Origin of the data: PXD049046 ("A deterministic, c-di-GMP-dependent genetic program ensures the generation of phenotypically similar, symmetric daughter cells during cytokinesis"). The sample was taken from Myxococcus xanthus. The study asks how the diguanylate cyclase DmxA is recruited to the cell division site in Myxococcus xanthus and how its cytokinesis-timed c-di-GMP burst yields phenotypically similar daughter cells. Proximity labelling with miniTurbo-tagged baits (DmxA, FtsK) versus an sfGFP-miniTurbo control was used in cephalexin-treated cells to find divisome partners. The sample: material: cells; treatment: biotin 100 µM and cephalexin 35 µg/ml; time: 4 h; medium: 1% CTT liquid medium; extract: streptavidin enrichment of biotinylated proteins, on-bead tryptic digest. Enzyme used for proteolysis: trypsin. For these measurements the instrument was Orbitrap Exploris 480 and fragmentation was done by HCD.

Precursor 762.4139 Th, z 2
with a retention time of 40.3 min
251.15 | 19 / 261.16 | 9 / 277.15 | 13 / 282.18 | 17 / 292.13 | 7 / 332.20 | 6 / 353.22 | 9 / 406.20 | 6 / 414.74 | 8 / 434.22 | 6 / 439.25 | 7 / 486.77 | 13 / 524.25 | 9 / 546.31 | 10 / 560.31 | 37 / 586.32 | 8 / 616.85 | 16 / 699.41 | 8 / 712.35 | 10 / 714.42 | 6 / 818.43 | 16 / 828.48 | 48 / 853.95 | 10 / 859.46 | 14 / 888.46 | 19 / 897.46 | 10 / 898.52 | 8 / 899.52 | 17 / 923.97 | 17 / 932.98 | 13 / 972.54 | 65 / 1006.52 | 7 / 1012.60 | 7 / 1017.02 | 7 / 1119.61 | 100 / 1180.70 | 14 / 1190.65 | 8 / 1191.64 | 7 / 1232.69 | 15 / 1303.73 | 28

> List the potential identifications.
YLEKPDLLFLAMA (confidence 99%)

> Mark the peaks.
292.13 [y_3] | 277.15 [b_2] | 406.20 [b_3] | 859.46 [b_7] | 972.54 [b_8] | 486.77 [b_8^2] | 1119.61 [b_9] | 560.31 [b_9^2] | 1232.69 [b_10] | 616.85 [b_10^2] | 1303.73 [b_11] | 261.16 [LF internal] | 332.20 [FLA internal] | 439.25 [PDLL internal] | 586.32 [PDLLF internal] | 699.41 [PDLLFL internal]

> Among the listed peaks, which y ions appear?
y3.